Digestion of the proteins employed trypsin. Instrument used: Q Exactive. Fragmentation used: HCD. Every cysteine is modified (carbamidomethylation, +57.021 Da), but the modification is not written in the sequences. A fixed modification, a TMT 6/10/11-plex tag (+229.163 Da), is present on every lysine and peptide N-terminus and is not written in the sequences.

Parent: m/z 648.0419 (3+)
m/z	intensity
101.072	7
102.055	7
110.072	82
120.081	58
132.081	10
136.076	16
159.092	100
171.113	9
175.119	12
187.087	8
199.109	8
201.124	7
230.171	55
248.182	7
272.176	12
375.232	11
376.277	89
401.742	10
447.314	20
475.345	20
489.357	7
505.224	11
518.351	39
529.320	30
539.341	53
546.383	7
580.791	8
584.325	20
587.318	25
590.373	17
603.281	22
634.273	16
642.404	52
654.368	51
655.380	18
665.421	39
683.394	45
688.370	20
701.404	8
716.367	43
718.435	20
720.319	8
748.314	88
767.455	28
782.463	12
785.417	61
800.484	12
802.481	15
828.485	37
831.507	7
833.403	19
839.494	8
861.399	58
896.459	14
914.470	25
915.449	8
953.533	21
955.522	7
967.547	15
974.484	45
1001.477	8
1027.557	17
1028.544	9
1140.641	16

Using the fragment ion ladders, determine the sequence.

The precursor's neutral mass is 1941.104 Da, given m/z 648.0419 and charge 3+.

We read the y series from the C-terminus, starting from water plus a proton (19.018):
y1 376.277: +357.259 = K(+229.16)
y2 447.314: +71.037 = A
y3 518.351: +71.037 = A
y4 665.421: +147.070 = F
y5 802.481: +137.060 = H
Interval from the last y ion to the full peptide (MH+): 1139.63 = an unassigned stretch

b ladder, read from the N-terminal end, beginning with a proton (1.007):
b(n) 603.281: +602.274 = an unassigned stretch
b(n) 716.367: +113.086 = L/I
b(n) 914.470: +198.103 = tentatively P + T, order unknown
b(n) 1027.557: +113.087 = L/I
b(n) 1140.641: +113.084 = L/I

So far the sequence reads <602.274>L<198.103>LLHFAAK, with masses in place of the unread parts. Mass does not tell L from I, so L stands for either.

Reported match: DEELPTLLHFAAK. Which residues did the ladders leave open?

(tmt)-DEE weighs 602.275, for the gap of 602.274.
PT weighs 198.100, for the gap of 198.103.
Calculated mass 1941.098 Da; observed 1941.104 Da.

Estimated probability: 99%
Fragment assignments: immonium E (102.055); immonium H (110.072); immonium F (120.081); tag ion (230.171); y1 (376.277); y5^2 (401.742); y2 (447.314); y3 (518.351); b3 (603.281); y4 (665.421); a4 (688.370); b4 (716.367); y5 (802.481); b6-H2O (896.459); b6 (914.470); b7 (1027.557); b8 (1140.641)